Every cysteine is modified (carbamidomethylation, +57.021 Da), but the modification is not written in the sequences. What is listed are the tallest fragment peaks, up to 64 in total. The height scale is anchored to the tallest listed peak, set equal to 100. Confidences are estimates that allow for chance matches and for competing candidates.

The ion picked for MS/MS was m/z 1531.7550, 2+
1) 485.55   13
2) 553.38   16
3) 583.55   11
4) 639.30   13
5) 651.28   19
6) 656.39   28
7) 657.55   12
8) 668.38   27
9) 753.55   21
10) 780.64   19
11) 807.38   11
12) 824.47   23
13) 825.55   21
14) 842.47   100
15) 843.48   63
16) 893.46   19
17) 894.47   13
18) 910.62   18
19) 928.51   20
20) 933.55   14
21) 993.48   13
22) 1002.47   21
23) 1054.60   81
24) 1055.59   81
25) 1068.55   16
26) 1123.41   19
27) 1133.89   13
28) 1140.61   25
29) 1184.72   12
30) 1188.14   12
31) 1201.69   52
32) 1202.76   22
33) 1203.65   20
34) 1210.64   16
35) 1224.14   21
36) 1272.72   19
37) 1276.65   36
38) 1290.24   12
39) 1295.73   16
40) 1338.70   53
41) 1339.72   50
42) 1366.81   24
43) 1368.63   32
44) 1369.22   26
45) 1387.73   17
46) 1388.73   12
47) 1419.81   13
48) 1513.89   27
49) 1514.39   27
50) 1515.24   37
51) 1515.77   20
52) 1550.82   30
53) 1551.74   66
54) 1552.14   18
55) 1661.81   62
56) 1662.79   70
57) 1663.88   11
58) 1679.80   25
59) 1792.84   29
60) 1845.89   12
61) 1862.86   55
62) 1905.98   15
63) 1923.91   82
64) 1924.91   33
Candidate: LITTGNQLSPDMIQPDHFPDWGPNIQK - 0.90
Formula: C137H208N36O42S; Calculated mass: 3061.4968 Da; Error: -0.4 ppm; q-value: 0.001; Source protein: Heterodisulfide reductase subunit C (BAE27_00990, A0A1E7YQU1); Observed mass: 3061.495 Da
Marked peaks: 656.39 [y6]; 842.47 [y7]; 1054.60 [y9]; 1201.69 [y10]; 1338.70 [y11]; 1550.82 [y13]; 1368.63 [y24++]; 928.51 [b9]; 1140.61 [b11]; 639.30 [y6-NH3]; 1661.81 [y14-NH3]; 1905.98 [y16-NH3]; 910.62 [b9-H2O]; 1366.81 [b13-H2O]; 824.47 [b8-NH3 or y7-H2O]; 657.55 [y6 isotope]; 843.48 [y7 isotope]; 1202.76 [y10 isotope]; 1339.72 [y11 isotope]; 1662.79 [y14-NH3 isotope]

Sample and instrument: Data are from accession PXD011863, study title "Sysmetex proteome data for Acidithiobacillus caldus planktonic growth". Sample species: Acidithiobacillus caldus. Recorded for this sample: material: planktonic cells. Protease for the digest: trypsin. MS used: LTQ Orbitrap Elite. MS2 resolution: low (0.5 m/z tolerance).